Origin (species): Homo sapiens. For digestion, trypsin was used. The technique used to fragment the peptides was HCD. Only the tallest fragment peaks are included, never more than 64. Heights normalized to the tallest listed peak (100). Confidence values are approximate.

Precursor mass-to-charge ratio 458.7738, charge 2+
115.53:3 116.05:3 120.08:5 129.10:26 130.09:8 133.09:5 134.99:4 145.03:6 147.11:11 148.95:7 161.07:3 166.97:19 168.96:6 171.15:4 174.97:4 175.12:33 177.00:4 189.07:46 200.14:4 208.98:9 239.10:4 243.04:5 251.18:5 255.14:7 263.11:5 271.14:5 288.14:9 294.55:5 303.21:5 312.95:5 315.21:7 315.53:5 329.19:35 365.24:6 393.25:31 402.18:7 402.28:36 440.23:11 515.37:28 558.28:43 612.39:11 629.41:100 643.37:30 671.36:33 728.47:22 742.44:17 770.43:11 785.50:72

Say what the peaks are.
ion	m/z
y1	175.12
y2	303.21
y3	402.28
y4	515.37
y5	629.41
y5^2	315.21
y6	728.47
y7	785.50
y7^2	393.25
b2	189.07
b3	288.14
b4	402.18
y5-NH3	612.39
a2	161.07
internal GVN	271.14

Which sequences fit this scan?
#1 MGVNIVKR: 99%

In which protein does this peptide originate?
Fatty acid-binding protein, intestinal (FABP2, P12104), residues 22 to 29.

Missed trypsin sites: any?
missed=1; after K7.

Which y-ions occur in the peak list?
y1, y2, y3, y4, y5, y6 and y7.

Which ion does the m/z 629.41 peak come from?
The peak at m/z 629.41 belongs to y5, i.e. the last 5 residues (NIVKR), charge 1+.